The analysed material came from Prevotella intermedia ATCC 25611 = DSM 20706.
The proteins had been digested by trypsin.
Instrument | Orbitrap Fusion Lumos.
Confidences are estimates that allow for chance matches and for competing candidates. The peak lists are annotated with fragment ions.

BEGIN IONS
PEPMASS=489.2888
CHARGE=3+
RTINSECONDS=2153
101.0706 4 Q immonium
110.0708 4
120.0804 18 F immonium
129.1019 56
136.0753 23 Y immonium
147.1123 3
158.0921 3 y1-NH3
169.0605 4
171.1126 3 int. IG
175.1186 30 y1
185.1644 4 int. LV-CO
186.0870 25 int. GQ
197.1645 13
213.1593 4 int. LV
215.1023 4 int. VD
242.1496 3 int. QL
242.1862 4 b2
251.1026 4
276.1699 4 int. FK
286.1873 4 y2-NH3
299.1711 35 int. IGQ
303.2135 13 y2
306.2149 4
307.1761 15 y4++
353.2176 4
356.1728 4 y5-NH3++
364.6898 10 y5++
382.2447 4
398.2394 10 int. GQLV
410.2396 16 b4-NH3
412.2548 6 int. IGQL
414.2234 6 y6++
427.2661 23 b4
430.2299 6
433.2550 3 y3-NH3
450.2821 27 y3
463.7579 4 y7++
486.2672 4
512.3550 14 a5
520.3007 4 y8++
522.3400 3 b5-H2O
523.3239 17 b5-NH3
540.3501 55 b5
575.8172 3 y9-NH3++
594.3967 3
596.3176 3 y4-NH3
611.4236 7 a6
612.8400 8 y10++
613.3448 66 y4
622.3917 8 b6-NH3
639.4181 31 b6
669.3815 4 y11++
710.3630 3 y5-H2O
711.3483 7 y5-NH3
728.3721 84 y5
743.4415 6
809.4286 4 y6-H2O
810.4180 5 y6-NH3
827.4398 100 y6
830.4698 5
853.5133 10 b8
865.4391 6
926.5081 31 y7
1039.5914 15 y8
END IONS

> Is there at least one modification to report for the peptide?
None.

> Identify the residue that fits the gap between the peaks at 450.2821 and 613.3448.
The gap is 163.0627, which matches tyrosine (Y), residue mass 163.0633.

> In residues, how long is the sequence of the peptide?
Its length is 12 residues.

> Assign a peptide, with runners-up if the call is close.
KIGQLVVDYFKR
Confidence: high

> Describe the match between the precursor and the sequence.
The mass error is -0.5 ppm, as the calculated m/z is 489.2890.